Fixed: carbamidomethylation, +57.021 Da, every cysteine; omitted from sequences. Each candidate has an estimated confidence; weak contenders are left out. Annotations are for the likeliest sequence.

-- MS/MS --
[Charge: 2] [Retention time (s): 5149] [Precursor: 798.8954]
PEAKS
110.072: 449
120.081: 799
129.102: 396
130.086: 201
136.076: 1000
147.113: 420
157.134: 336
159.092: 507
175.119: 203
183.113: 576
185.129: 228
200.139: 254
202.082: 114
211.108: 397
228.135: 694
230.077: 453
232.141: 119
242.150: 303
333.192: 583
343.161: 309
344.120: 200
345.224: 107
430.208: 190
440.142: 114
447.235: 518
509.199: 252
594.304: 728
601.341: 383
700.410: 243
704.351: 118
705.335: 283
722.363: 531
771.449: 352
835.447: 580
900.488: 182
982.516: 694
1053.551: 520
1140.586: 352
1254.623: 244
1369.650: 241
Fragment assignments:
- y1, 147.11
- y2, 333.19
- y3, 447.24
- y4, 594.30
- y5, 722.36
- y6, 835.45
- y7, 982.52
- y8, 1053.55
- y9, 1140.59
- y10, 1254.62
- y11, 1369.65
- b2, 228.14
- b3, 343.16
- y1-H2O, 129.10
- y1-NH3, 130.09
- y3-NH3, 430.21
- y5-NH3, 705.34
- b2-NH3, 211.11
- a2, 200.14
- internal NS, 202.08
- internal ND, 230.08
- internal LQ, 242.15
- internal NDN, 344.12
- imm F, 120.08
- imm W, 159.09
Putative peptide: LNDNSAFLQFNWK (very strong)
Chemical formula: C74H105N19O21 | Mass error: +1.9 ppm | Explained intensity: 69% | Bonds covered: 11 of 12

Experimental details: Proteolytic enzyme: trypsin. The peptides were measured on Q Exactive.